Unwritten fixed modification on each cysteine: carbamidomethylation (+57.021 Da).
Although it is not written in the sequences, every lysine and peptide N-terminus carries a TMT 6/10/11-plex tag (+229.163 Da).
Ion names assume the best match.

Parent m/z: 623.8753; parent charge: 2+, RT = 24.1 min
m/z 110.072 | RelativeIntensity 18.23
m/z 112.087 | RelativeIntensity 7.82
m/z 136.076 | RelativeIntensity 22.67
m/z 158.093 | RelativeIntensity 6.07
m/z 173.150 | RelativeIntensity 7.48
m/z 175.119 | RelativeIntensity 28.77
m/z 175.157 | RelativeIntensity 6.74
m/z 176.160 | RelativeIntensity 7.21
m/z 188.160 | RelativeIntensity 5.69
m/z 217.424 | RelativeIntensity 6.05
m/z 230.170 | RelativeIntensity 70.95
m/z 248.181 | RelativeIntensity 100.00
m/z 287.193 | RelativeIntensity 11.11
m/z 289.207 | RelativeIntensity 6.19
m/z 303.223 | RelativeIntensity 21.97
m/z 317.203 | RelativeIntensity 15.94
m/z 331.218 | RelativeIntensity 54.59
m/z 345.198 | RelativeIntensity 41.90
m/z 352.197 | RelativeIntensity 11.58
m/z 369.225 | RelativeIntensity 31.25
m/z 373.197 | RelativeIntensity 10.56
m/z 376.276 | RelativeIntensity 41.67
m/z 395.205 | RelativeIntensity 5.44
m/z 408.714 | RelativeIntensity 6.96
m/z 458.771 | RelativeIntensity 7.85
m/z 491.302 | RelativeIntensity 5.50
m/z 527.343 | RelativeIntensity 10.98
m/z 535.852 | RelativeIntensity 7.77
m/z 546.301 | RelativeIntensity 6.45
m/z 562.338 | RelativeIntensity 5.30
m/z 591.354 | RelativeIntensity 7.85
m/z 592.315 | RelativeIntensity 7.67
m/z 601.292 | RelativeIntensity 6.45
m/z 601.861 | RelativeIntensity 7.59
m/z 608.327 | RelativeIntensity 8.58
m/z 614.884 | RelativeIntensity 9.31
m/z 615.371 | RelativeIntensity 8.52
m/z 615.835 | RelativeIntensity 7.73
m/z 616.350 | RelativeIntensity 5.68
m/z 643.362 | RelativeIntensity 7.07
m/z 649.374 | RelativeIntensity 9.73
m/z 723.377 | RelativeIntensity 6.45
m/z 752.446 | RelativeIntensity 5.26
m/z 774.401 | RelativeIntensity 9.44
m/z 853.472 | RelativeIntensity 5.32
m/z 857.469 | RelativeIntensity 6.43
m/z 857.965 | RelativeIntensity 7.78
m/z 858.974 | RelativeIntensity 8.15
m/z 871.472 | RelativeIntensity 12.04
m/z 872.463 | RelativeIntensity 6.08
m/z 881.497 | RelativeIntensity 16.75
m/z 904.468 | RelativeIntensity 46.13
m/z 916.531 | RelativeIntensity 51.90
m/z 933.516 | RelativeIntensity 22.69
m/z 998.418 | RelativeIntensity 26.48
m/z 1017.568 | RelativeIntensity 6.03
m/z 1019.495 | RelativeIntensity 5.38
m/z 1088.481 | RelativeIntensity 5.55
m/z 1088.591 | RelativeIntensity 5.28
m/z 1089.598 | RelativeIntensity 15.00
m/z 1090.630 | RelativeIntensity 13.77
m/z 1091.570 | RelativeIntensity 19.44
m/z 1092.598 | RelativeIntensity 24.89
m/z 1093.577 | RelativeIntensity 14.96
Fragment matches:
230.170 → cleaved tag
303.223 → a1
331.218 → b1
376.276 → y1
458.771 → y7(2+)
491.302 → y2
562.338 → y3
649.374 → y4
853.472 → b7-H2O
871.472 → b7
916.531 → y7
Call: TPGLSADK
Probability correct: 0.99
Mods: only the fixed ones | Mass error: +2.1 ppm | Matched intensity: 28% | Bond coverage: 5 of 7 | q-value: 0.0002 | Order not fixed by the main ion series: P2-L4

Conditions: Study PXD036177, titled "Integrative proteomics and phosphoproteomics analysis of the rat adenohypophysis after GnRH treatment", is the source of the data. Sampled organism(s): Rattus norvegicus. Experimental condition: material: adenohypophysis; multiplexed conditions: negative control and GnRH (gonadorelin) treated. Proteins were proteolysed with trypsin. Fragment spectra were generated by HCD and measured on Q Exactive HF.